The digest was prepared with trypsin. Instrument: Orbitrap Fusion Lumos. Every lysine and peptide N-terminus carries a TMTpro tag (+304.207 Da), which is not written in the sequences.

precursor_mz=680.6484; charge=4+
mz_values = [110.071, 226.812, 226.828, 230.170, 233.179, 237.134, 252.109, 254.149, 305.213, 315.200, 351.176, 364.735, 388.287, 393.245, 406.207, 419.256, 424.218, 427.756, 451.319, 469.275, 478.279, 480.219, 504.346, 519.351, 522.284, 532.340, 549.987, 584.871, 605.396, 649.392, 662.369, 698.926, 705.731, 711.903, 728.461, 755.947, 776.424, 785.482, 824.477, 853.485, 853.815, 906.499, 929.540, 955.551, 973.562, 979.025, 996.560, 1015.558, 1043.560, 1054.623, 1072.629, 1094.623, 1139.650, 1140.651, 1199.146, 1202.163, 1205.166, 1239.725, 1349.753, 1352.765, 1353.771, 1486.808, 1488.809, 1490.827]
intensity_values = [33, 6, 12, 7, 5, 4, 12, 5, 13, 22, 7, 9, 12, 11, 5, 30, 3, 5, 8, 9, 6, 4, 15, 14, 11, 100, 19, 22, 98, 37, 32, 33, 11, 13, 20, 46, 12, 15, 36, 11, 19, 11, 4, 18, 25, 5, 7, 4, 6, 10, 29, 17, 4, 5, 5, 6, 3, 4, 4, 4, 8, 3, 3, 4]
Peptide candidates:
  NIPVGSTVHNVEMKPGK	confident, 99%
Mods: only the fixed ones | Molecular formula: C102[13C]21H206N26[15N]6O33S | Matched intensity: 76% | Order taken from the database: P3-V4, S6-T7, P15-G16
Interpreted peaks:
451.319: y(1)
605.396: y(3)
519.351: y(4)^2
584.871: y(5)^2
649.392: y(6)^2
698.926: y(7)^2
755.947: y(8)^2
824.477: y(9)^2
549.987: y(9)^3
996.560: y(13)^2
1094.623: y(15)^2
419.256: b(1)
532.340: b(2)
728.461: b(4)
785.482: b(5)
973.562: b(7)
1072.629: b(8)
662.369: b(10)^2
711.903: b(11)^2
776.424: b(12)^2
705.731: b(14)^3
955.551: b(7)-18
1054.623: b(8)-18
504.346: a(2)
237.134: internal-VH
252.109: internal-HN
254.149: internal-PVG
351.176: internal-VHN
480.219: internal-HNVE
110.071: Imm-H
305.213: tag ion